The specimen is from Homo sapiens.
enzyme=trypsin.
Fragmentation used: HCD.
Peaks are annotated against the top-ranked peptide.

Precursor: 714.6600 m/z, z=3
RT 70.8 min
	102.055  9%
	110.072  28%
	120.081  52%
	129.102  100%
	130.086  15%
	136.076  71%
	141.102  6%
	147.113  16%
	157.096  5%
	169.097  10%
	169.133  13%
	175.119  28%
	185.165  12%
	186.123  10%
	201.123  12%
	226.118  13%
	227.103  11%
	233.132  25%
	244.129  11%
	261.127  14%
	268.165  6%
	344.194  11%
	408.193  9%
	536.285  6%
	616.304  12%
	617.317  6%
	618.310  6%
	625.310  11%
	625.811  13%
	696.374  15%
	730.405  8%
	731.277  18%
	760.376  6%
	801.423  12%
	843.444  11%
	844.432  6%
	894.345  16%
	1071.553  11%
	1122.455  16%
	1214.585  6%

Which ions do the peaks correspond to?
m/z 147.113: y1
m/z 408.193: y3
m/z 536.285: y4
m/z 760.376: y6
m/z 244.129: b2
m/z 731.277: b6
m/z 894.345: b7
m/z 1122.455: b9
m/z 129.102: y1-H2O
m/z 130.086: y1-NH3
m/z 344.194: y3-CH4SO
m/z 696.374: y6-CH4SO
m/z 843.444: y7-CH4SO
m/z 1071.553: y9-CH4SO
m/z 616.304: y10-NH3²⁺
m/z 226.118: b2-H2O
m/z 227.103: b2-NH3
m/z 102.055: imm. E
m/z 110.072: imm. H
m/z 120.081: imm. F
m/z 136.076: imm. Y

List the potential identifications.
KDDEENYLDLFSHKNM(+15.99)K (prob. 0.90)

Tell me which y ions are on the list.
y1, y3, y4 and y6.

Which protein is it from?
KH domain-containing, RNA-binding, signal transduction-associated protein 1 (KHDRBS1, Q07666), residues 139 to 155.